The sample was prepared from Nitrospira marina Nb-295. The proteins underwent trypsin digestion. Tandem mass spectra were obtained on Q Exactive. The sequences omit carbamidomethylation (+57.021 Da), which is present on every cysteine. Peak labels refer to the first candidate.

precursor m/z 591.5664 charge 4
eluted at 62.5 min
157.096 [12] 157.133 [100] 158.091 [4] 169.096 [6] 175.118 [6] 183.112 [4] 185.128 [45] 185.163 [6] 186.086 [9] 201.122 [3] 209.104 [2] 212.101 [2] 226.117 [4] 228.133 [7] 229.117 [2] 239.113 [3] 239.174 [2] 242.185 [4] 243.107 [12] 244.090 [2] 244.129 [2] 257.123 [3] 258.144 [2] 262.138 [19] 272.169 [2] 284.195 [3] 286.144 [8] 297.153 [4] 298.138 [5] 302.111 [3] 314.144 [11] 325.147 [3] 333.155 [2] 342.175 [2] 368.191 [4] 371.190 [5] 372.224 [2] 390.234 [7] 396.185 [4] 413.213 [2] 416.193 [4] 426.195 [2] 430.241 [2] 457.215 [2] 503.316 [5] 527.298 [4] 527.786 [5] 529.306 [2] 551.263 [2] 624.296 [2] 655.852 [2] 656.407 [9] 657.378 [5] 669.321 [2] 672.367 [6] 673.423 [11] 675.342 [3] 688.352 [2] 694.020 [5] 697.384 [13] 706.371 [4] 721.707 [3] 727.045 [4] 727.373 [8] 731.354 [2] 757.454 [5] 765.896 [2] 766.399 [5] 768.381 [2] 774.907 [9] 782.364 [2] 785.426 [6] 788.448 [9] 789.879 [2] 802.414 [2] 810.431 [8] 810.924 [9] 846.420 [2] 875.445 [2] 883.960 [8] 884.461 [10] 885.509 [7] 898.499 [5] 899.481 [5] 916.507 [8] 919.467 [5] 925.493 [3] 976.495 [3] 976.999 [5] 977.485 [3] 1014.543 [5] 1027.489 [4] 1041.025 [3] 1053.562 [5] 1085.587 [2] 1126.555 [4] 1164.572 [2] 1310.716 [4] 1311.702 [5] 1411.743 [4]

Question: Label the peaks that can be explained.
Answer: 262.138 is y2+ | 390.234 is y3+ | 503.316 is y4+ | 673.423 is y6+ | 788.448 is y7+ | 916.507 is y8+ | 1310.716 is y12+ | 1411.743 is y13+ | 706.371 is y13++ | 774.907 is y14++ | 810.431 is y15++ | 883.960 is y16++ | 919.467 is y17++ | 976.495 is y18++ | 694.020 is y20+++ | 727.045 is y21+++ | 185.128 is b2+ | 284.195 is b3+ | 244.129 is y2-H2O+ | 372.224 is y3-H2O+ | 898.499 is y8-H2O+ | 899.481 is y8-NH3+ | 765.896 is y14-H2O++ | 766.399 is y14-NH3++ | 875.445 is y16-NH3++ | 727.373 is b8-NH3+ | 157.133 is a2+ | 157.096 is int VG | 158.091 is int AN-CO | 186.086 is int AN | 209.104 is int AH | 228.133 is int VGA | 239.113 is int HT | 242.185 is int LK | 243.107 is int GAN | 244.090 is int QD | 257.123 is int ANA | 258.144 is int SGI | 314.144 is int GANA | 333.155 is int NAF | 342.175 is int VGAN | 457.215 is int FAHT | 884.461 is y16++ isotope | 976.999 is y18++ isotope

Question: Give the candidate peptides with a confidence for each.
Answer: AIVGANAFAHTSGIHQDGLLKDK
Probability: 99%

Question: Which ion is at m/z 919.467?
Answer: At m/z 919.467: y17++, corresponding to the last 17 residues (AFAHTSGIHQDGLLKDK), charge 2+.

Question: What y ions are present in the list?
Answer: y2, y3, y4, y6, y7, y8, y12, y13, y14, y15, y16, y17, y18, y20 and y21.

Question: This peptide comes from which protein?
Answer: 2-isopropylmalate synthase (leuA, A0A0K2G8K3, Nitrospira moscoviensis), residues 286 to 308 (other genes whose proteins hold it: 1).